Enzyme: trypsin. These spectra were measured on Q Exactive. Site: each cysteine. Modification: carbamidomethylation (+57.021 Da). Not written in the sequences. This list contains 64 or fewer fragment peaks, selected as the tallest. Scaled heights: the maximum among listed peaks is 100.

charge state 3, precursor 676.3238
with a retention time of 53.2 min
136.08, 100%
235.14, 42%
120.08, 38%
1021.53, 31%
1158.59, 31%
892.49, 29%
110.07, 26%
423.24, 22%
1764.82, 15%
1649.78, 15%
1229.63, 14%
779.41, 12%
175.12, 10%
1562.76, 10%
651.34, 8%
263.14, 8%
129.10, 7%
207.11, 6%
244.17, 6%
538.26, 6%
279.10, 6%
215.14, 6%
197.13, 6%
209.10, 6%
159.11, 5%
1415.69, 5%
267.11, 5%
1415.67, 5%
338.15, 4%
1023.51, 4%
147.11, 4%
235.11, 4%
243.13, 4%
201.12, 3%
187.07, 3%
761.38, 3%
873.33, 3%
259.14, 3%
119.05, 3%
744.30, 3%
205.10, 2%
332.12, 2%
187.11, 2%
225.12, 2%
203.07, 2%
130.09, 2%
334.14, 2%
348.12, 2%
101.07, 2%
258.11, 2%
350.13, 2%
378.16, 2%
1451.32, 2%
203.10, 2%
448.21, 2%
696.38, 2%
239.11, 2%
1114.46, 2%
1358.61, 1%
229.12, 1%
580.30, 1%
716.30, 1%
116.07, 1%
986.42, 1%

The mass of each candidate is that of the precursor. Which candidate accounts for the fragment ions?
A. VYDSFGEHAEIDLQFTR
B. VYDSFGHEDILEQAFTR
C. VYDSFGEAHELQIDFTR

The peptide is VYDSFGEAHELQIDFTR (C).

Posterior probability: 99%
Identified fragments: [(101.07, "Imm-Q"), (110.07, "Imm-H"), (120.08, "Imm-F"), (136.08, "Imm-Y"), (175.12, "y1"), (187.07, "internal-GE"), (201.12, "internal-ID-CO"), (203.07, "internal-DS"), (205.10, "internal-FG"), (207.11, "internal-SF-CO"), (209.10, "internal-AH"), (215.14, "internal-EL-CO"), (225.12, "internal-EL-H2O"), (229.12, "internal-ID"), (235.11, "internal-SF"), (235.14, "a2"), (239.11, "internal-HE-CO"), (243.13, "internal-EL"), (258.11, "internal-GEA"), (259.14, "y2-NH3"), (263.14, "b2"), (267.11, "internal-HE"), (279.10, "internal-YD"), (332.12, "internal-DSF-H2O"), (334.14, "internal-FGE"), (338.15, "internal-EAH"), (350.13, "internal-DSF"), (378.16, "b3"), (423.24, "y3"), (538.26, "y4"), (651.34, "y5"), (779.41, "y6"), (892.49, "y7"), (1021.53, "y8"), (1158.59, "y9"), (1229.63, "y10"), (1358.61, "b12-H2O"), (1415.69, "y12"), (1562.76, "y13"), (1649.78, "y14"), (1764.82, "y15")]